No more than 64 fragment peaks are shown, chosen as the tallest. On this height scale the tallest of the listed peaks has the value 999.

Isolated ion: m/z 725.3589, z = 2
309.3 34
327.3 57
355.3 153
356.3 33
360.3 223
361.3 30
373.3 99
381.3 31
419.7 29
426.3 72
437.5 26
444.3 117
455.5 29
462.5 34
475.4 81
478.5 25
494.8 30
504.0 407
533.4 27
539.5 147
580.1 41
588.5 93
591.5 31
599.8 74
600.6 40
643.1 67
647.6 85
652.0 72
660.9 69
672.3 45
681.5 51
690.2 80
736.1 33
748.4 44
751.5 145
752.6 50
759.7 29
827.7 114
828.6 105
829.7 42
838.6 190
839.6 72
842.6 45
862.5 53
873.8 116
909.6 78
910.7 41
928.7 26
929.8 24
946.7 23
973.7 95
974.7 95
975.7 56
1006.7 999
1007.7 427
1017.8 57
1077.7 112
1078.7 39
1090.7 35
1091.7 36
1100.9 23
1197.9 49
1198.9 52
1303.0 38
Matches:
1) EGWAPASYIDK[Carbamidomethyl]R	fair
Precursor neutral mass: 1448.703 Da
Matched peaks: b3-H2O = 355.3; b3-H2O M+1 = 356.3; y2 = 360.3; y2 M+1 = 361.3; b3 = 373.3; b4-H2O = 426.3; b4 = 444.3; y7²⁺ = 455.5; y3 = 475.4; y8²⁺ = 504.0; y9²⁺ = 539.5; y4 = 588.5; b7-H2O = 681.5; y5 = 751.5; y5 M+1 = 752.6; y6 = 838.6; y6 M+1 = 839.6; b8 = 862.5; y7 = 909.6; y7 M+1 = 910.7; y8 = 1006.7; y8 M+1 = 1007.7; y9 = 1077.7; y9 M+1 = 1078.7; b10 = 1090.7

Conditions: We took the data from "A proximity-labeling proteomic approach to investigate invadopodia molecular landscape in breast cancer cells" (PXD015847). Species sampled: Homo sapiens. BioID proximity biotinylation was used to map the in-cell neighbours of the invadopodia protein Tks5 in MDA-MB-231 breast cancer cells seeded on gelatin. Biotinylated proteins captured from cells expressing full-length Tks5-BirA*, PX-domain-deleted Tks5-BirA* (short form, not localized to invadopodia) or BirA* alone were compared by label-free quantification, with biological duplicates each injected three times. Digestion protease: trypsin. Acquisition instrument: LTQ Orbitrap Velos. Low-resolution MS/MS; allow 0.5 m/z on fragment masses.